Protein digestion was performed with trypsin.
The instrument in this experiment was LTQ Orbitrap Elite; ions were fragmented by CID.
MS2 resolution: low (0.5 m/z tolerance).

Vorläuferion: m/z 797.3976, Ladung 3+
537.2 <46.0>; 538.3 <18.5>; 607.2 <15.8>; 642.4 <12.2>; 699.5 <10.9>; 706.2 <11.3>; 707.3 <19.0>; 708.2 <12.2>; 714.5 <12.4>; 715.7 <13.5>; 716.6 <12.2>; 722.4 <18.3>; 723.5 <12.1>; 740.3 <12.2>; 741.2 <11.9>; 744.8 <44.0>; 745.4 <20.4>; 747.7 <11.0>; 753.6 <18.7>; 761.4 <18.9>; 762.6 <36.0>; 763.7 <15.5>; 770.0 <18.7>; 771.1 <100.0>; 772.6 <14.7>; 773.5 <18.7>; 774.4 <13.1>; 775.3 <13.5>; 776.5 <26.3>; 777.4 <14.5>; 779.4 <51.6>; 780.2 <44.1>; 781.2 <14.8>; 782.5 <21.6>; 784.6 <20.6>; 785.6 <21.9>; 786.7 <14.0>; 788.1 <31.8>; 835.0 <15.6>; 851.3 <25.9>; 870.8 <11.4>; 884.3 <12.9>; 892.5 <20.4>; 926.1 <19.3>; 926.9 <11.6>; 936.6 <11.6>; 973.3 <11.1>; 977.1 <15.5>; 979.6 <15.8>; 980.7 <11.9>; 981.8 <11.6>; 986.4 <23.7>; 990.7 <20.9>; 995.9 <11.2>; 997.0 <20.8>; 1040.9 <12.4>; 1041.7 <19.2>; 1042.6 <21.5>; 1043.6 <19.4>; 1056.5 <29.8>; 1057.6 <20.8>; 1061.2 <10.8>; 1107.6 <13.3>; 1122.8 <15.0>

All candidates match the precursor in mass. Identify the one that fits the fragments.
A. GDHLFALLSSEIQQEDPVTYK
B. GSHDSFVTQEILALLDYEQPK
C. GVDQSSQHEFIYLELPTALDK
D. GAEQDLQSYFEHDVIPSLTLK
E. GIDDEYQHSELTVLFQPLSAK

The answer is GDHLFALLSSEIQQEDPVTYK, option A. Matches (b and y ions) = 15 for A, 6 for B, 4 for C, 5 for D and 6 for E.

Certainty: 98%
What each peak is: y5 = 607.2, b12^2+ = 642.4, y6 = 722.4, y13^2+ = 762.6, b15^2+ = 835.0, y7 = 851.3, b16^2+ = 892.5, y8 = 979.6, y8 isotope = 980.7, b18^2+ = 990.7, b19^2+ or y18^2+ = 1040.9, y9 = 1107.6, b20^2+ = 1122.8